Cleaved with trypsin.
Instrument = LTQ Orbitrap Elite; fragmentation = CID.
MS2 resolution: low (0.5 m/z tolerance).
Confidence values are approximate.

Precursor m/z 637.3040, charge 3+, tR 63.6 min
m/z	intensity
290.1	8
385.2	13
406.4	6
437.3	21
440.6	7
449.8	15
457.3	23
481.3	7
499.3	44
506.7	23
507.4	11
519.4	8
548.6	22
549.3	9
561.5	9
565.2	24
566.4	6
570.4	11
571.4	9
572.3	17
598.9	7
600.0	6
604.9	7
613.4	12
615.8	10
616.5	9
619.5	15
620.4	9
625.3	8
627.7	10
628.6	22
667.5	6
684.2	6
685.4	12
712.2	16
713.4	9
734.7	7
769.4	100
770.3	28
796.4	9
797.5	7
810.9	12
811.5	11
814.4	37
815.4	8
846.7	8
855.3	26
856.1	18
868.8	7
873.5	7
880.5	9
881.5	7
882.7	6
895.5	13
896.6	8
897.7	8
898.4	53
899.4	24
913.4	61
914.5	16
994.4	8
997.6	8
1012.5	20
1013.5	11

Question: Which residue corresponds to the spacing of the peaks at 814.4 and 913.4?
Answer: Gap of 99.0 observed, consistent with residue mass 99.1 for valine (V).

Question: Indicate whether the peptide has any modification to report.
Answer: Yes, it is modified: oxidation on M12.

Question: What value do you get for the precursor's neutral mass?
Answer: The calculation (m/z − 1.00728) × 3 returns 1908.890 Da.

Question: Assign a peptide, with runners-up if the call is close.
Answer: SLQNELEVVEGM(ox)QFDR 99%

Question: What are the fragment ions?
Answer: 290.1 y2 | 385.2 y6++ | 437.3 y3 | 449.8 y7++ | 457.3 b8++ | 499.3 y8++ | 506.7 b9++ | 548.6 y9++ | 565.2 y4 | 572.3 b5 | 613.4 y10++ | 685.4 b6 | 712.2 y5 | 713.4 y5 isotope | 769.4 y6 | 770.3 y6 isotope | 796.4 b7-H2O | 810.9 b14++ | 814.4 b7 | 815.4 b7 isotope | 855.3 y14++ | 898.4 y7 | 899.4 y7 isotope | 913.4 b8 | 914.5 b8 isotope | 994.4 b9-H2O | 997.6 y8 | 1012.5 b9 | 1013.5 b9 isotope

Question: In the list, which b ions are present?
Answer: b5, b6, b7, b8, b9 and b14.

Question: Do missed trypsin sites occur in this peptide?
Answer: No site was missed.

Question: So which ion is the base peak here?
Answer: The identity of the m/z 769.4 peak is y6: the last 6 residues (GMQFDR), charge 1+.

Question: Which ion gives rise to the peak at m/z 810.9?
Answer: The identity of the m/z 810.9 peak is b14++: the first 14 residues (SLQNELEVVEGMQF), charge 2+.